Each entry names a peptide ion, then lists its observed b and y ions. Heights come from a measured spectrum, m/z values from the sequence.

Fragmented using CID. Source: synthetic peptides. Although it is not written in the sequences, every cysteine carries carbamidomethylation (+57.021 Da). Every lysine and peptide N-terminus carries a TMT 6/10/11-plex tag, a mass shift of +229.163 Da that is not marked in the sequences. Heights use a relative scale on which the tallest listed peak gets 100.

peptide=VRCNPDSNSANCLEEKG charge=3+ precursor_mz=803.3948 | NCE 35
323.189 <1> [b3^2+]
329.239 <3> [b1]
380.210 <4> [b4^2+]
428.737 <4> [b5^2+]
433.297 <19> [y2]
482.752 <1> [y6^2+]
486.250 <100> [b6^2+]
529.766 <4> [b7^2+]
562.340 <30> [y3]
586.788 <16> [b8^2+]
630.304 <20> [b9^2+]
645.370 <2> [b3]
665.822 <21> [b10^2+]
675.830 <1> [y10^2+]
691.382 <45> [y4]
719.346 <2> [y11^2+]
722.844 <42> [b11^2+]
759.413 <12> [b4]
776.859 <2> [y12^2+]
804.466 <1> [y5]
825.386 <2> [y13^2+]
856.466 <1> [b5]
859.401 <21> [b13^2+]
923.922 <33> [b14^2+]
964.497 <16> [y6]
971.493 <15> [b6]
988.444 <23> [b15^2+]
1040.473 <8> [y16^2+]
1058.525 <3> [b7]
1078.540 <19> [y7]
1149.577 <6> [y8]
1172.568 <4> [b8]
1236.609 <4> [y9]
1259.600 <2> [b9]
1330.637 <5> [b10]
1350.652 <1> [y10]
1437.684 <19> [y11]
1444.680 <3> [b11]
1649.764 <1> [y13]

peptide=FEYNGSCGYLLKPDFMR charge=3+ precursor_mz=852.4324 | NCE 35
377.239 <4> [b1]
453.228 <38> [y3]
506.281 <12> [b2]
511.786 <3> [y6^2+]
568.255 <4> [y4]
624.870 <5> [y8^2+]
665.308 <27> [y5]
669.345 <4> [b3]
706.402 <3> [y9^2+]
734.913 <5> [y10^2+]
783.387 <7> [b4]
814.928 <5> [y11^2+]
840.409 <5> [b5]
886.955 <3> [y13^2+]
927.441 <4> [b6]
943.976 <16> [y14^2+]
945.995 <63> [b12^2+]
1022.565 <11> [y6]
1025.508 <14> [y15^2+]
1052.035 <100> [b14^2+]
1087.472 <2> [b7]
1090.029 <9> [y16^2+]
1125.569 <6> [b15^2+]
1135.650 <8> [y7]
1144.493 <8> [b8]
1191.089 <11> [b16^2+]
1248.734 <5> [y8]
1307.556 <6> [b9]
1420.641 <4> [b10]
1533.724 <3> [b11]

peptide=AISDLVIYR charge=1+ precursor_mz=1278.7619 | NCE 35
414.291 <4> [b2]
451.266 <2> [y3]
501.323 <3> [b3]
550.335 <3> [y4]
616.350 <61> [b4]
663.419 <100> [y5]
729.434 <50> [b5]
778.446 <5> [y6]
828.503 <83> [b6]
865.478 <2> [y7]
941.587 <73> [b7]
978.562 <3> [y8]
1104.650 <40> [b8]

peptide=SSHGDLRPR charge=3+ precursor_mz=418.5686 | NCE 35
175.119 <2> [y1]
271.150 <100> [b3^2+]
272.172 <8> [y2]
357.206 <3> [y6^2+]
404.234 <3> [b2]
491.767 <2> [b7^2+]
540.293 <1> [b8^2+]
541.357 <2> [y4]
713.405 <31> [y6]

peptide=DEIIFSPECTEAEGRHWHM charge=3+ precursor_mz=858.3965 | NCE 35
287.117 <11> [y2]
345.197 <15> [b1]
412.193 <4> [y6^2+]
473.197 <7> [y3]
474.240 <15> [b2]
512.232 <7> [y8^2+]
576.754 <4> [y9^2+]
587.324 <20> [b3]
610.255 <7> [y4]
627.278 <4> [y10^2+]
700.408 <38> [b4]
707.293 <13> [y11^2+]
766.357 <9> [y5]
771.814 <5> [y12^2+]
820.341 <16> [y13^2+]
823.378 <24> [y6]
847.476 <24> [b5]
934.508 <51> [b6]
937.391 <7> [y15^2+]
952.421 <13> [y7]
982.467 <40> [b15^2+]
993.933 <5> [y16^2+]
1023.458 <18> [y8]
1031.561 <4> [b7]
1050.997 <96> [b16^2+]
1114.996 <5> [y18^2+]
1144.036 <100> [b17^2+]
1152.500 <9> [y9]
1160.604 <15> [b8]
1253.548 <5> [y10]
1320.634 <4> [b9]
1413.579 <4> [y11]
1550.725 <4> [b11]
1639.674 <4> [y13]
1750.804 <2> [b13]

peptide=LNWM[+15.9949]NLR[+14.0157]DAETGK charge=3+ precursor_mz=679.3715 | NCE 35
267.676 <2> [y3^2+]
343.254 <21> [b1]
367.716 <1> [y5^2+]
376.276 <12> [y1]
425.229 <3> [y6^2+]
433.297 <32> [y2]
457.297 <15> [b2]
510.288 <8> [y7^2+]
534.345 <80> [y3]
566.830 <14> [y8^2+]
594.331 <19> [b7^2+]
623.851 <20> [y9^2+]
643.377 <53> [b3]
651.845 <100> [b8^2+]
663.387 <32> [y4]
687.364 <1> [b9^2+]
697.369 <10> [y10^2+]
734.425 <71> [y5]
751.885 <58> [b10^2+]
790.412 <30> [b4]
802.409 <8> [b11^2+]
830.919 <8> [b12^2+]
847.430 <45> [y12^2+]
849.452 <35> [y6]
904.455 <42> [b5]
1017.539 <17> [b6]
1019.568 <4> [y7]
1187.656 <3> [b7]
1302.683 <3> [b8]

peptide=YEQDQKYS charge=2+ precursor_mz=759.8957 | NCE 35
393.234 <19> [b1]
499.261 <2> [y6^2+]
522.276 <32> [b2]
563.783 <2> [y7^2+]
625.843 <44> [b6^2+]
626.371 <46> [y3]
650.335 <26> [b3]
707.374 <100> [b7^2+]
754.430 <25> [y4]
765.362 <46> [b4]
869.457 <14> [y5]
893.420 <8> [b5]
997.515 <15> [y6]
1126.558 <15> [y7]

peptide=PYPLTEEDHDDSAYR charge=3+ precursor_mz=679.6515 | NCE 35
248.629 <1> [y4^2+]
338.182 <5> [y2]
409.219 <6> [y3]
432.186 <51> [y7^2+]
489.699 <16> [y8^2+]
490.286 <88> [b2]
496.251 <79> [y4]
554.221 <16> [y9^2+]
587.339 <7> [b3]
611.278 <65> [y5]
618.742 <11> [y10^2+]
656.325 <20> [b9^2+]
669.266 <12> [y11^2+]
700.423 <50> [b4]
713.838 <54> [b10^2+]
725.808 <1> [y12^2+]
726.305 <100> [y6]
771.352 <100> [b11^2+]
774.334 <32> [y13^2+]
801.471 <30> [b5]
814.867 <8> [b12^2+]
850.386 <19> [b13^2+]
855.866 <2> [y14^2+]
863.364 <45> [y7]
930.513 <39> [b6]
931.918 <33> [b14^2+]
978.391 <28> [y8]
1059.556 <27> [b7]
1107.434 <14> [y9]
1174.583 <55> [b8]
1236.476 <7> [y10]
1337.524 <6> [y11]
1547.661 <2> [y13]

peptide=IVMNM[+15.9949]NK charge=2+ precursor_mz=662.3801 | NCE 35
343.254 <100> [b1]
376.276 <31> [y1]
441.722 <6> [y5^2+]
442.323 <88> [b2]
490.319 <27> [y2]
491.257 <6> [y6^2+]
573.363 <90> [b3]
637.354 <14> [y3]
687.406 <75> [b4]
751.397 <29> [y4]
834.442 <10> [b5]
882.438 <55> [y5]
948.484 <11> [b6]
981.506 <71> [y6]

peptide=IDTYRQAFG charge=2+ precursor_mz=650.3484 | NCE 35
223.108 <5> [y2]
343.254 <16> [b1]
421.711 <2> [y7^2+]
422.203 <5> [y4]
439.750 <35> [b5^2+]
458.281 <86> [b2]
479.225 <2> [y8^2+]
503.780 <15> [b6^2+]
539.298 <22> [b7^2+]
559.329 <18> [b3]
578.305 <7> [y5]
612.832 <51> [b8^2+]
722.392 <19> [b4]
741.368 <12> [y6]
842.416 <100> [y7]
878.493 <7> [b5]
957.442 <35> [y8]
1077.589 <2> [b7]

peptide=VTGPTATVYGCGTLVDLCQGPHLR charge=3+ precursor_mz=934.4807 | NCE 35
329.239 <17> [b1]
430.286 <8> [b2]
434.216 <11> [y7^2+]
487.308 <25> [b3]
490.758 <25> [y8^2+]
522.315 <19> [y4]
548.272 <19> [y9^2+]
579.336 <28> [y5]
584.361 <11> [b4]
597.806 <22> [y10^2+]
654.348 <8> [y11^2+]
685.408 <11> [b5]
707.395 <33> [y6]
733.383 <28> [y13^2+]
756.445 <42> [b6]
813.398 <19> [y14^2+]
841.909 <39> [y15^2+]
857.493 <36> [b7]
867.425 <33> [y7]
923.440 <31> [y16^2+]
956.561 <67> [b8]
972.975 <8> [y17^2+]
980.509 <47> [y8]
1023.498 <6> [y18^2+]
1059.017 <28> [y19^2+]
1095.536 <100> [y9]
1109.541 <8> [y20^2+]
1119.625 <53> [b9]
1176.646 <33> [b10]
1186.578 <11> [y22^2+]
1194.605 <81> [y10]
1237.102 <39> [y23^2+]
1257.620 <17> [b22^2+]
1307.689 <22> [y11]
1314.162 <64> [b23^2+]
1336.677 <25> [b11]
1393.698 <8> [b12]
1465.758 <14> [y13]
1494.746 <14> [b13]
1607.830 <11> [b14]
1625.789 <6> [y14]
1682.810 <14> [y15]
1706.898 <3> [b15]
1821.925 <6> [b16]